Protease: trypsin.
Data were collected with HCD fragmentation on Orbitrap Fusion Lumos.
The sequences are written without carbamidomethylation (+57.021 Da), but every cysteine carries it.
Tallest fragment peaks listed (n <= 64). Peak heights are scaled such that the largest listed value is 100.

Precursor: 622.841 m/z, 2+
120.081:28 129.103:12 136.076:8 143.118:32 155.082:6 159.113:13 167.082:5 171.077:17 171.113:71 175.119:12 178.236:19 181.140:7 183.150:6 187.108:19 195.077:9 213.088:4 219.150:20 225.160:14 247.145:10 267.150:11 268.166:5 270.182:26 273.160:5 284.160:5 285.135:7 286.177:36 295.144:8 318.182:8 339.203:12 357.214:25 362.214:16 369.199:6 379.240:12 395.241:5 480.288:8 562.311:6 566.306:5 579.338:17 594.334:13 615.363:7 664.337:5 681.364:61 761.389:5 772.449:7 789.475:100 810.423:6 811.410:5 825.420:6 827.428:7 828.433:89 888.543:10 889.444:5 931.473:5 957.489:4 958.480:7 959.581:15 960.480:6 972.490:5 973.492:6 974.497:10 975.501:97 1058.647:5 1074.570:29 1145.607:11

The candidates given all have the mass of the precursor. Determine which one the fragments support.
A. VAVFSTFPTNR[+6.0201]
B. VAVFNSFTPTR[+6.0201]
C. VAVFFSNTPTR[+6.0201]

Best fit: C

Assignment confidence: 99%
Assignments: y8 975.501, y7 828.433, b2 171.113, y6 681.364, a2 143.118, y9 1074.570, Imm-F 120.081, b3 270.182, int. VF-CO 219.150, y3-NH3 362.214, y5 594.334, y3 379.240, y10 1145.607, int. FF-CO 267.150, int. VF 247.145, int. AVF 318.182, int. FF 295.144, y4 480.288, y8-NH3 958.480, y1 181.140, y7-H2O 810.423, y7-NH3 811.410, y6-NH3 664.337, y8-H2O 957.489